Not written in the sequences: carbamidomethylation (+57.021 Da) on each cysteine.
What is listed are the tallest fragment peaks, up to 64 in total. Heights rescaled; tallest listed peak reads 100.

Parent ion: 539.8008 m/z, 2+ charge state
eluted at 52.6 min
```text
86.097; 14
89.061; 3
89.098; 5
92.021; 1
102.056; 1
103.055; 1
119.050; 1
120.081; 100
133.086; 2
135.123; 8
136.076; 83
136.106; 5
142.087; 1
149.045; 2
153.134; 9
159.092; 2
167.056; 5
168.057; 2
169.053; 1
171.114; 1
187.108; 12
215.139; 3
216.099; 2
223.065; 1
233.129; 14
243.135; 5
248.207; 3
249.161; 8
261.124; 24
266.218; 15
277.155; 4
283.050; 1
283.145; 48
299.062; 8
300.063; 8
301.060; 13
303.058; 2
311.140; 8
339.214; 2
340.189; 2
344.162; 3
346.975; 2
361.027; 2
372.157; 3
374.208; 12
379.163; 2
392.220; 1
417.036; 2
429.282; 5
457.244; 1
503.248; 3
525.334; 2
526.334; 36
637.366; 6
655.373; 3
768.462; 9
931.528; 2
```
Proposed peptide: FYLEPYLK[Label:13C(6)] (high, 99%)
Backbone bonds with an ion: 7 of 7
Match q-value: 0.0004
From protein: Cytochrome b-c1 complex subunit 7 (Uqcrb, Q9D855)
Residues: 89-96
Species: Mus musculus
Order taken from the database: none
What each peak is:
mz,ion
153.134,y1
266.218,y2
429.282,y3
526.334,y4
655.373,y5
768.462,y6
931.528,y7
311.140,b2
135.123,y1-18
136.106,y1-17
248.207,y2-18
637.366,y5-18
283.145,a2
215.139,LE-28 internal
233.129,PY-28 internal
243.135,LE internal
249.161,YL-28 internal
261.124,PY internal
277.155,YL internal
340.189,LEP internal
374.208,PYL internal
503.248,YLEP internal
86.097,Imm-L/I
102.056,Imm-E
120.081,Imm-F
136.076,Imm-Y

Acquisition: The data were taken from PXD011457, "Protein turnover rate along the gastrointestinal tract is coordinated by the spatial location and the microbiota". The sample was obtained from Mus musculus. Cleavage enzyme: trypsin. Fragmented by HCD.